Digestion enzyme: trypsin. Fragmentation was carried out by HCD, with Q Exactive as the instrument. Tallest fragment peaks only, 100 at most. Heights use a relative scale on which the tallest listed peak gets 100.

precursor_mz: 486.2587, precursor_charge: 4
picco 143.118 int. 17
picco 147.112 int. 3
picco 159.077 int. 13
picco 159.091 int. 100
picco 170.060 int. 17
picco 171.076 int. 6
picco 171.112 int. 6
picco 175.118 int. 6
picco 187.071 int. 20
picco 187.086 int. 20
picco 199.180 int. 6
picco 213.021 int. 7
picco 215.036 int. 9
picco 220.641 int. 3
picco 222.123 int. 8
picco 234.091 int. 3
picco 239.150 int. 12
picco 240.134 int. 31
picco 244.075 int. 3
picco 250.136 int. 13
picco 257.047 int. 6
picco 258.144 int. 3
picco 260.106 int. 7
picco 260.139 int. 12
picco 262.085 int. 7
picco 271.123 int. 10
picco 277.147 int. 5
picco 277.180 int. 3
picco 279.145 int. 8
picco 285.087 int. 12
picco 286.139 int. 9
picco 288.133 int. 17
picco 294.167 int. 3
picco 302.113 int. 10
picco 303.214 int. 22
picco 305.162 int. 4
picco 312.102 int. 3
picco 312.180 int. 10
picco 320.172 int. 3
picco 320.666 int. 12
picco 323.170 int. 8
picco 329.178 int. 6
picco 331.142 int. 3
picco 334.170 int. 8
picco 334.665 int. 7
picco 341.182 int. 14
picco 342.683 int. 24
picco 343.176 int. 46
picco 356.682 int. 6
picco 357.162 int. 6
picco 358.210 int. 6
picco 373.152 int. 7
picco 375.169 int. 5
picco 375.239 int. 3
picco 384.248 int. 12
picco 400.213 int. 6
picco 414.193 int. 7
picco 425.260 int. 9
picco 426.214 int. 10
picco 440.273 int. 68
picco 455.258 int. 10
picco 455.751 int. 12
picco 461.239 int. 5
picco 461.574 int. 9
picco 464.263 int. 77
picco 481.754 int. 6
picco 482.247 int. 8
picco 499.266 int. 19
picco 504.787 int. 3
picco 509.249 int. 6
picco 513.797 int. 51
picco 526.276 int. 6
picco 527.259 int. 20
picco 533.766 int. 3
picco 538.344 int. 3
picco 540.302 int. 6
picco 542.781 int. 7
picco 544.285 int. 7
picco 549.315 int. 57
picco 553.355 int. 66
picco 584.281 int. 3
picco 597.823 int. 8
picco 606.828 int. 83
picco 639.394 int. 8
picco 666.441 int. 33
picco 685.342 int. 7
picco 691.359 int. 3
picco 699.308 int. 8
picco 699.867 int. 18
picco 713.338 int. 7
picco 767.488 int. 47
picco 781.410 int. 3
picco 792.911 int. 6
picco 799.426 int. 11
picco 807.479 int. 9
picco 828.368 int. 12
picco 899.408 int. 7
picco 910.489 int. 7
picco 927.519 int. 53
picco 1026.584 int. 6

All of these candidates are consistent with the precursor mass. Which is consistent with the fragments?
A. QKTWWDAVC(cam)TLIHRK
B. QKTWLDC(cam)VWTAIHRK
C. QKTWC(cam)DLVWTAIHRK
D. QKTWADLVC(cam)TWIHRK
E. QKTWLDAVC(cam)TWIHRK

Answer A: QKTWWDAVC(cam)TLIHRK.

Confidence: near certain, 99%
Fragment assignments: y1 +K (147.112), y2 +R (303.214), y3 +H (440.273), y3 2+ (220.641), y4 +I (553.355), y4 2+ (277.180), y5 +L (666.441), y6 +T (767.488), y6 2+ (384.248), y7 +C(cam) (927.519), y7 2+ (464.263), y8 +V (1026.584), y8 2+ (513.797), y9 2+ +A (549.315), y10 2+ +D (606.828), y11 2+ +W (699.867), y12 2+ +W (792.911), b3 +QKT (358.210), b4 +W (544.285), y6-H2O 2+ (375.239), y7-NH3 (910.489), y7-H2O 2+ (455.258), y7-NH3 2+ (455.751), y8-H2O 2+ (504.787), y10-H2O 2+ (597.823), y11-NH3 2+ (691.359), b2-H2O (239.150), b2-NH3 (240.134), b3-NH3 (341.182), b4-H2O (526.276), b4-NH3 (527.259), b5-NH3 (713.338), b5-H2O 2+ (356.682), b6-NH3 (828.368), b6-H2O 2+ (414.193), b7-NH3 (899.408), prec-H2O 4+ (481.754), int AV-CO (143.118), int DA-CO (159.077), int AV (171.112), int DA (187.071), int C(cam)T-CO (234.091), int C(cam)T-H2O (244.075), int VC(cam) (260.106), int TW-CO (260.139), int C(cam)T (262.085), int DAV (286.139), int TW (288.133), int HR (294.167), int WD (302.113), int AVC(cam) (331.142), int WDA (373.152), int C(cam)TL (375.169), imm(W) (159.091)